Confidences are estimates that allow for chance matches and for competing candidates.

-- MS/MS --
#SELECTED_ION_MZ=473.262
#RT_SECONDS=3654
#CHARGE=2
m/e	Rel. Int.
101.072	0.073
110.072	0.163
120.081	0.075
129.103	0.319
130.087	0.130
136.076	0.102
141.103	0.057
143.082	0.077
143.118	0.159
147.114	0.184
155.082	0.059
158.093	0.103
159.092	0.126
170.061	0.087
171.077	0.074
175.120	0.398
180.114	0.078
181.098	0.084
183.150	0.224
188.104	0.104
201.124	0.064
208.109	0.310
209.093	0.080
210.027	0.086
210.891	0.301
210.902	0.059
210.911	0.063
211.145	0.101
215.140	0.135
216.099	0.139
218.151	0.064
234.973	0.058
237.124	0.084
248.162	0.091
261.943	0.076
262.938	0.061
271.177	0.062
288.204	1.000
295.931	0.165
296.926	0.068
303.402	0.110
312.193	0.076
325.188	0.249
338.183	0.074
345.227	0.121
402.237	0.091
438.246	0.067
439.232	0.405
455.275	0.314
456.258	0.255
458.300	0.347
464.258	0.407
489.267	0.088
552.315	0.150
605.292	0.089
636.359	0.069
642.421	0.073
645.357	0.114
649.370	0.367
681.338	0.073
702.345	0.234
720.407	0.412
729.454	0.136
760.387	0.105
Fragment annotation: 175.120 -> y1, 338.183 -> y2, 439.232 -> y3, 552.315 -> y4, 649.370 -> y5, 325.188 -> y5++, 720.407 -> y6, 158.093 -> y1-NH3, 208.109 -> b2-H2O, 209.093 -> b2-NH3, 101.072 -> a1, 464.258 -> prec-H2O++, 312.193 -> internal-PIT, 136.076 -> imm(Y)
Likeliest peptide: QPAPITYR [confident, 99%]
Modifications: none
Molecular formula: C43H68N12O12
Calculated monoisotopic mass: 944.5080 Da
Protein: Large ribosomal subunit protein mL45 (mRpL45, Q9VCX3)
Position in protein: 305-312

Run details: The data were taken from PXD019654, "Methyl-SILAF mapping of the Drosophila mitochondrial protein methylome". Species sampled: Drosophila melanogaster. Digestion of the proteins employed trypsin. Fragmentation technique: HCD.